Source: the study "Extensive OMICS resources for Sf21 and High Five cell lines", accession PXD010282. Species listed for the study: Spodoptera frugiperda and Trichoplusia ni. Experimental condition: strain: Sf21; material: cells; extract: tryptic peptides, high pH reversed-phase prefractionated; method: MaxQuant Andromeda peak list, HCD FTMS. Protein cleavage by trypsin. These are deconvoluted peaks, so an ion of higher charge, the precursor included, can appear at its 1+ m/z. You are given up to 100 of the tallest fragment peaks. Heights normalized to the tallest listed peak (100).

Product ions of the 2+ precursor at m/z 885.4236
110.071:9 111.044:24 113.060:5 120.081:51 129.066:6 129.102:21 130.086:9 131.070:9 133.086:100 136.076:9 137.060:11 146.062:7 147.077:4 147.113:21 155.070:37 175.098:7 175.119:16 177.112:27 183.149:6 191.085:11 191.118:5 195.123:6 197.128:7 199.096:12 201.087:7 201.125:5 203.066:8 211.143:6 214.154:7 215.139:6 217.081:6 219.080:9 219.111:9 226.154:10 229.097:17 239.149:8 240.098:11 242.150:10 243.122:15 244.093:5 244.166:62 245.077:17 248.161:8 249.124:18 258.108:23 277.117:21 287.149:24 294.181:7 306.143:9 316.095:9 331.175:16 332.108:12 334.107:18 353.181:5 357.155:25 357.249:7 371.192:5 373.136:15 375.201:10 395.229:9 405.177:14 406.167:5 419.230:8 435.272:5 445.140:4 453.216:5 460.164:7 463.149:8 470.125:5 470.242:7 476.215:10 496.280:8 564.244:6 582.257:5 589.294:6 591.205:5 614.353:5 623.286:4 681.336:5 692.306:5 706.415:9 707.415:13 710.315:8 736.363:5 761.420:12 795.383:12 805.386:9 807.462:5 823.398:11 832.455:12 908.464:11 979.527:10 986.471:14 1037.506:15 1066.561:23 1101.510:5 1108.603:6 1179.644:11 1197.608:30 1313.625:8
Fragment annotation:
147.113,y1 +K
244.166,y2 +P
357.249,y3 +I
614.353,y5 +EQ
761.420,y6 +F
832.455,y7 +A
979.527,y8 +F
1066.561,y9 +S
1179.644,y10 +L
219.080,b2 +MS
334.107,b3 +D
463.149,b4 +E
591.205,b5 +Q
129.102,y1-H2O
130.086,y1-NH3
226.154,y2-H2O
316.095,b3-H2O
445.140,b4-H2O
191.085,a2
306.143,SFA internal
332.108,SDE internal
353.181,EQL-H2O internal
371.192,EQL internal
373.136,DEQ internal
405.177,FEQ internal
419.230,LSFA internal
453.216,SFAF internal
460.164,SDEQ internal
476.215,AFEQ internal
120.081,imm F
Best candidate: MSDEQLSFAFEQIPK (prob. 99%)
Precursor mass error: -0.9 ppm; Intensity explained: 33%; Precursor neutral mass: 1768.833 Da; Order not shown by the fragments: M1-S2, E11-Q12